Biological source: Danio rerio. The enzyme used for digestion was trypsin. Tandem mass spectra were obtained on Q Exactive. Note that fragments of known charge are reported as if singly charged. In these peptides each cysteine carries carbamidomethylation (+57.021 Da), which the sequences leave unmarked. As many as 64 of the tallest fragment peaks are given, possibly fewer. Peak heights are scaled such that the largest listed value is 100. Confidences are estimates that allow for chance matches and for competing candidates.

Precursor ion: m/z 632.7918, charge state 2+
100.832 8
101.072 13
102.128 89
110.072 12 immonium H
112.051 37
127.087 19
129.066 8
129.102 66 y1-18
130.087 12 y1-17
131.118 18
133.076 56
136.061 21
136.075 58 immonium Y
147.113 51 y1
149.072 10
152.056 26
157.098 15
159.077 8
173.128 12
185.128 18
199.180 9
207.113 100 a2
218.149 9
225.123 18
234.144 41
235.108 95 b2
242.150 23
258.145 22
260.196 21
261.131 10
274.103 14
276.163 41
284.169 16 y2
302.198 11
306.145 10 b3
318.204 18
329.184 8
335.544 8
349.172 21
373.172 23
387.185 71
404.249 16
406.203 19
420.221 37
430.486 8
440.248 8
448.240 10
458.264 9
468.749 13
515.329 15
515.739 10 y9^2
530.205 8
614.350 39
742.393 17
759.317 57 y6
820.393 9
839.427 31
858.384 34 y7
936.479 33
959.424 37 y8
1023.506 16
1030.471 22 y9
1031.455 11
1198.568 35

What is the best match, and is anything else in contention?
AYATVNSNCHK
Posterior probability: 99%